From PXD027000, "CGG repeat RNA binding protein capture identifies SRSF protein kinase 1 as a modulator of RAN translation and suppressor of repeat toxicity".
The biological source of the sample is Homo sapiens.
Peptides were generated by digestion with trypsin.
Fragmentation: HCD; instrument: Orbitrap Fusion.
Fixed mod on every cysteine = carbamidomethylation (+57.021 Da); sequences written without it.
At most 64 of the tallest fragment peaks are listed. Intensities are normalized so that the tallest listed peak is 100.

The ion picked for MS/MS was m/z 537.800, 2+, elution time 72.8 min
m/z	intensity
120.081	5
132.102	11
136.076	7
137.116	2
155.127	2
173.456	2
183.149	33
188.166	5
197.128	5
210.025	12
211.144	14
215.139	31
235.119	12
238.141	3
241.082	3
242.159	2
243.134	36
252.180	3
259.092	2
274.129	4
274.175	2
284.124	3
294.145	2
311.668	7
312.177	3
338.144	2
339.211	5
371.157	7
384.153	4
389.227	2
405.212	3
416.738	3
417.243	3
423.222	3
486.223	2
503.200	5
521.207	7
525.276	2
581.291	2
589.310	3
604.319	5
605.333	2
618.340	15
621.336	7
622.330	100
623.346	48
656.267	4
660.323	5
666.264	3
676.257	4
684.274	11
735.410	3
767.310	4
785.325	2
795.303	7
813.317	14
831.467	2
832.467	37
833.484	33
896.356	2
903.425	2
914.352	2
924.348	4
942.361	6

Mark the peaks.
137.116 y1-18
155.127 y1
215.139 a2
243.134 b2
252.180 y2
284.124 internal PGE
311.668 y6(2+)
339.211 y3
371.157 internal PGES
416.738 y8(2+)
525.276 y5
581.291 internal PIPGES
604.319 y6-18
622.330 y6
735.410 y7
832.467 y8

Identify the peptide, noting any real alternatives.
IEPIPGESPK(+8)
Posterior probability: 99%
Next best: none

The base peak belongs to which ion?
At m/z 622.330: y6, corresponding to the last 6 residues (PGESPK), charge 1+.

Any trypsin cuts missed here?
No missed sites.

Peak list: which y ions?
y1, y2, y3, y5, y6, y7 and y8.